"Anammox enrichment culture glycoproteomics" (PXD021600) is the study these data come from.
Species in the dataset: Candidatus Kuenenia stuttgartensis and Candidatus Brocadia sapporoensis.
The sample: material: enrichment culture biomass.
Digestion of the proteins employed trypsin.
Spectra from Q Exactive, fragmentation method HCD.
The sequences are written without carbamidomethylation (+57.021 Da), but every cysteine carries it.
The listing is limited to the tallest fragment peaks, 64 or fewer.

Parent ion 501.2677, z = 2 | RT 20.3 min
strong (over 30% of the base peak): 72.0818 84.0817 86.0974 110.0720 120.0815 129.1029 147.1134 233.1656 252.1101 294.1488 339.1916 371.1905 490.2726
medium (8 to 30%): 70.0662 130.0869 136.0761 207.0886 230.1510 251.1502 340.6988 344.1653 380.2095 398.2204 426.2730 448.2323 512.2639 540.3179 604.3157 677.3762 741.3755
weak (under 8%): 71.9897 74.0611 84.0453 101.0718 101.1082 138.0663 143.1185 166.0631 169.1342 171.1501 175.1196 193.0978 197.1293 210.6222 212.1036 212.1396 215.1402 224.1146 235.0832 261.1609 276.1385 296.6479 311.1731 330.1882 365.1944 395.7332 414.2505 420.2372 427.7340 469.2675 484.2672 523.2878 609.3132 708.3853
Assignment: FIHNPVM[+15.9949]K (0.99)
Modified residues: oxidation on M7
Monoisotopic mass: 1000.5164 Da
Error: +4.4 ppm
Intensity explained: 89%
Cleavages seen: 7 of 7
Neutral mass: 1000.521 Da
Ions assigned: imm P at 70.07 | imm V at 72.08 | imm K-NH3 at 84.08 | imm L/I at 86.10 | imm K at 101.11 | imm H at 110.07 | imm F at 120.08 | y1-H2O at 129.10 | y1-NH3 at 130.09 | y1 at 147.11 | int(PV-CO) at 169.13 | int(PV) at 197.13 | int(NP) at 212.10 | int(HN-CO) at 224.11 | y2-CH4SO at 230.15 | a2 at 233.17 | int(IH) at 251.15 | int(HN) at 252.11 | b2 at 261.16 | y2-H2O at 276.14 | y2 at 294.15 | b5-NH3^2 at 296.65 | int(NPV) at 311.17 | y6-CH4SO^2 at 339.19 | int(PVM[+15.9949]) at 344.17 | int(IHN) at 365.19 | y6^2 at 371.19 | b3-H2O at 380.21 | y7-CH4SO^2 at 395.73 | b3 at 398.22 | y4-CH4SO at 426.27 | y7^2 at 427.73 | int(HNPV) at 448.23 | prec-CH4SO^2 at 469.27 | a4 at 484.27 | y4 at 490.27 | b4 at 512.26 | y5-CH4SO at 540.32 | y5 at 604.32 | b5 at 609.31 | y6-CH4SO at 677.38 | b6 at 708.39 | y6 at 741.38